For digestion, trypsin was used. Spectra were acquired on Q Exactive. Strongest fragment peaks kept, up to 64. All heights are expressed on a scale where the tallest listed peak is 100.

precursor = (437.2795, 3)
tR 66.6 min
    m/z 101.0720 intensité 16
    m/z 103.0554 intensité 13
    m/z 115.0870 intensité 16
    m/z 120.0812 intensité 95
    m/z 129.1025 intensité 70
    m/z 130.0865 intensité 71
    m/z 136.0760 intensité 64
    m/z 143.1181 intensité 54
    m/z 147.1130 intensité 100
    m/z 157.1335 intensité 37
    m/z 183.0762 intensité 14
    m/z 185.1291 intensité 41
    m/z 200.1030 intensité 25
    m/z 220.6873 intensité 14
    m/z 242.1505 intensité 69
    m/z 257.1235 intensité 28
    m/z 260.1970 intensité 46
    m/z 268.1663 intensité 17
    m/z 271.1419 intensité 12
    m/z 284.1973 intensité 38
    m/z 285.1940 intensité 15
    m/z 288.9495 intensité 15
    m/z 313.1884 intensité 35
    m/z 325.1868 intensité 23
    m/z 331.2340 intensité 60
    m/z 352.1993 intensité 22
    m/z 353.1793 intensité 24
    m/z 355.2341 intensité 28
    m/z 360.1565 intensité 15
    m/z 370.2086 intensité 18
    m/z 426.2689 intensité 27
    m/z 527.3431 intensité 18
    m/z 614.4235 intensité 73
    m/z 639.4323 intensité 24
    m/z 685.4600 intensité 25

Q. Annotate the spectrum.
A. 101.07 is a1, 129.10 is y1-H2O, 130.09 is y1-NH3, 147.11 is y1, 157.13 is int(LA-CO), 183.08 is b2-NH3, 185.13 is int(LA), 200.10 is b2, 242.15 is int(AGI), 257.12 is b3, 260.20 is y2, 271.14 is int(AAAG), 284.20 is int(GIL), 313.19 is int(AAGL), 331.23 is y3, 352.20 is b4-H2O, 353.18 is b4-NH3, 355.23 is int(AGIL), 370.21 is b4, 614.42 is y6, 685.46 is y7

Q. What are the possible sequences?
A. QAGILAAAGLIALK
Estimated probability: 0.99

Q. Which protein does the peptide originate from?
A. Aromatic amino acid beta-eliminating lyase/threonine aldolase domain-containing protein (HMPREF9195_01943, A0AA87NLP0, Treponema medium), residues 233 to 246.